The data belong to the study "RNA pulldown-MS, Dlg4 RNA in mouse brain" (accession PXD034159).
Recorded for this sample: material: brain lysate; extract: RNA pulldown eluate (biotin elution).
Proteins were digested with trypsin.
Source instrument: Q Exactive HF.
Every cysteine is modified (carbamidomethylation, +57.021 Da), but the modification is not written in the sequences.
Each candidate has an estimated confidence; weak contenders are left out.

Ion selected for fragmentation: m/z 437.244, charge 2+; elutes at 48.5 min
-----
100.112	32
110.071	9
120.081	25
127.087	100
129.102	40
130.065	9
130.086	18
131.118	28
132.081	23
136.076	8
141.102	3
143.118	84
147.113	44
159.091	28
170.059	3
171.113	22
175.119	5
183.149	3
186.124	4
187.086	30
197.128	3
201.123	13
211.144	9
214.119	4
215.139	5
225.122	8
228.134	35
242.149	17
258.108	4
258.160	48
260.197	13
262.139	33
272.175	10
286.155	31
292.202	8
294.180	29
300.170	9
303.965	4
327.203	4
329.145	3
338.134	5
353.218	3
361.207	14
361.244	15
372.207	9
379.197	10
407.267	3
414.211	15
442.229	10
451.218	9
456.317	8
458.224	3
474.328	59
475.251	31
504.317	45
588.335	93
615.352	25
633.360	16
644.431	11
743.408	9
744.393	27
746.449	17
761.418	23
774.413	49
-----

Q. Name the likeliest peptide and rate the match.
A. VWLNVDK, 99%

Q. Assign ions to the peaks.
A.
- y1-18, 129.10
- y1-17, 130.09
- y1, 147.11
- immonium W, 159.09
- a2, 258.16
- y2, 262.14
- b2, 286.16
- int LNV, 327.20
- int NVD, 329.15
- y3, 361.21
- y6-17^2, 379.20
- int WLN, 414.21
- int LNVD, 442.23
- y4-17, 458.22
- y4, 475.25
- y5, 588.34
- y6, 774.41

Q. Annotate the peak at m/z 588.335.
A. m/z 588.335 is labelled y5, which refers to the last 5 residues (LNVDK), charge 1+.

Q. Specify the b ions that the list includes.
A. b2.

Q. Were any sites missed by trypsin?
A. Zero missed sites.

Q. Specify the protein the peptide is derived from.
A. Inositol polyphosphate-4-phosphatase type I A (Inpp4a, Q9EPW0), residues 531 to 537.